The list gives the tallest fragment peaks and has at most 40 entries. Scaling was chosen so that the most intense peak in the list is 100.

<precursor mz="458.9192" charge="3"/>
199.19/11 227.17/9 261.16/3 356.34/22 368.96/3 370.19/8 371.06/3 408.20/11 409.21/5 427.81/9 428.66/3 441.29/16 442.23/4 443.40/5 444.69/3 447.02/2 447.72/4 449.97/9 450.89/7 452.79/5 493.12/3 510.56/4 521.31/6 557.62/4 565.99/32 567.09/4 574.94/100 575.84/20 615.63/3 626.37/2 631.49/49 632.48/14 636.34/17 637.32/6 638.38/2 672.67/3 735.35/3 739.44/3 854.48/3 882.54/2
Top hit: LLEHFVDIFNK
Posterior probability: 99%
Calculated mass: 1373.7343 Da | Precursor mass error: +1.0 ppm | Explained intensity: 70% | Taxon: Ceratopteris richardii | Order taken from the database: N10-K11
Peak assignments:
y2 +NK: 261.16
y3 +F: 408.20
y4 +I: 521.31
y5 +D: 636.34
y6 +V: 735.35
y7 +F: 882.54
y9^2+ +EH: 574.94
y10^2+ +L: 631.49
b2 +LL: 227.17
b3 +E: 356.34
b6 +HFV: 739.44
b6^2+: 370.19
b7 +D: 854.48
b7^2+: 427.81
y9-H2O^2+: 565.99
a2: 199.19
y5 isotope: 637.32

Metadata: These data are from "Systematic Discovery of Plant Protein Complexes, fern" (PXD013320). Sample from Ceratopteris richardii. Sample details: run type: fraction series; material: frond extract; extract: native extract, size exclusion chromatography. enzyme=trypsin. Data acquired on Orbitrap Fusion. The fragment scans are low resolution (about ±0.5 m/z).